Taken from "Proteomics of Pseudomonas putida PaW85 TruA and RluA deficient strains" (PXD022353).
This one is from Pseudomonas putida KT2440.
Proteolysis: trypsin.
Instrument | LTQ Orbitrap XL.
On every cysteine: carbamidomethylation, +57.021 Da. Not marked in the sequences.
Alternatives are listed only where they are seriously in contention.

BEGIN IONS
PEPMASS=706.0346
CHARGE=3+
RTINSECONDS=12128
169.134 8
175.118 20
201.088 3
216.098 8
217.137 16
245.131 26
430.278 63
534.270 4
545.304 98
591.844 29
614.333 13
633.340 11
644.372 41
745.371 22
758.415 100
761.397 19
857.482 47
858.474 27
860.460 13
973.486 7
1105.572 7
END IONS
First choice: LMLQQMIDASQVNVN[Deamidated]GVVR (0.50); or IMLQQMIDASQVNVN[Deamidated]GVVR (0.50)
Leucine and isoleucine cannot be told apart here.
Marked peaks under the best match: y1 = 175.118 | SQ internal = 216.098 | a2 = 217.137 | b2 = 245.131 | y4 = 430.278 | y5 = 545.304 | b5 = 614.333 | y6 = 644.372 | b6 = 745.371 | y7 = 758.415 | y8 = 857.482 | b8 = 973.486